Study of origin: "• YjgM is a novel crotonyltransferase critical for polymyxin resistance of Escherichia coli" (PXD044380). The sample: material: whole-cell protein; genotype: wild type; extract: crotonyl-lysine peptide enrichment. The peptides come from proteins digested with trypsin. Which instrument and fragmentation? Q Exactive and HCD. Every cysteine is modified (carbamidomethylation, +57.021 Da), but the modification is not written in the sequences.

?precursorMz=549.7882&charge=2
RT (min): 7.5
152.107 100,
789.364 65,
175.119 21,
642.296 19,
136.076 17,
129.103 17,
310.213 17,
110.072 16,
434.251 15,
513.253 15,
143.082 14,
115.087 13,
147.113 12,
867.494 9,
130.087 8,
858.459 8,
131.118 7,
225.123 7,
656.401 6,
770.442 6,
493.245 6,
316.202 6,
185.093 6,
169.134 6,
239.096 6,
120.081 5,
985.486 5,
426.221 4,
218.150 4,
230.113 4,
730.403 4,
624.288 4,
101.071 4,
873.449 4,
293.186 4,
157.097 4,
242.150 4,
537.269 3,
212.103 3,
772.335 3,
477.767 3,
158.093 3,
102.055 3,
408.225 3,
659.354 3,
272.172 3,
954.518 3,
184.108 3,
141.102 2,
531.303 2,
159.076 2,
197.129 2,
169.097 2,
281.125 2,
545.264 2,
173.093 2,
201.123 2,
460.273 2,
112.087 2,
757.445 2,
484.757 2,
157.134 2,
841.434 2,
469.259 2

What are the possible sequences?
1) LK(+68.03)FESGGHR (prob. 0.99)

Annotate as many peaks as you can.
789.36: y7
175.12: y1
642.30: y6
310.21: b2
110.07: imm H
513.25: y5
493.25: y8++
120.08: imm F
985.49: y8
426.22: y4
624.29: y6-H2O
293.19: b2-NH3
772.34: y7-NH3
158.09: y1-NH3
102.06: imm E
112.09: imm R-NH3

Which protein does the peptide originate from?
Peptide chain release factor 1 (prfA, P0A7I2), residues 175 to 183.

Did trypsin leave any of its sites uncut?
Missed sites: 0.

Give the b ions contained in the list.
b2.

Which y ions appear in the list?
y1, y4, y5, y6, y7 and y8.